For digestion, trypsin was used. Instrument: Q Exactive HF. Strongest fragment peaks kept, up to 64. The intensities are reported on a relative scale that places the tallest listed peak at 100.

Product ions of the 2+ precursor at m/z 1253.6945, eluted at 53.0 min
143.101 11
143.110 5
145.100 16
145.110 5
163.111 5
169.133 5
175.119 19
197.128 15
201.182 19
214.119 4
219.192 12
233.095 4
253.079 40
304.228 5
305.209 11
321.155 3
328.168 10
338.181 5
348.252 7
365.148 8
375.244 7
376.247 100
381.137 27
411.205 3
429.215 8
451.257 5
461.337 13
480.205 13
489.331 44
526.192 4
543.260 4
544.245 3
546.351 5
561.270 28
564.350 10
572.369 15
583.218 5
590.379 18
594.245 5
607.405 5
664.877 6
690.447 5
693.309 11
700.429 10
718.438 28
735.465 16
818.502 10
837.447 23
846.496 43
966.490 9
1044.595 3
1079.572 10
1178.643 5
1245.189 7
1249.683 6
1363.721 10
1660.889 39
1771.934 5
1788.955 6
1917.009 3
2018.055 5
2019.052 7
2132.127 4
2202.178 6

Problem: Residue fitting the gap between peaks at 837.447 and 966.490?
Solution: The difference is 129.043, which corresponds to glutamate (E), residue mass 129.043.

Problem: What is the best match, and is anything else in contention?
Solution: [iTRAQ8plex]-ALTQQPTVNAVIEGSEIIYR - 99%

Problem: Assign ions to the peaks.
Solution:
376.25: b1
489.33: b2
846.50: b5
1660.89: y15
718.44: b4
837.45: y7
175.12: y1
590.38: b3
572.37: b3-H2O
461.34: a2
1079.57: y9
564.35: y4
1363.72: y12
700.43: b4-H2O
818.50: a5
966.49: y8
1245.19: precursor-NH3++
348.25: a1
2019.05: y18 13C
1249.68: y11
1788.96: y16
338.18: y2
2018.06: y18
690.45: a4
1178.64: y10
1771.93: y16-NH3
214.12: int(VN)
1917.01: y17
321.16: y2-NH3
1044.60: b7

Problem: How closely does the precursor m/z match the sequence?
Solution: 0.0 ppm, based on a calculated m/z of 1253.6946.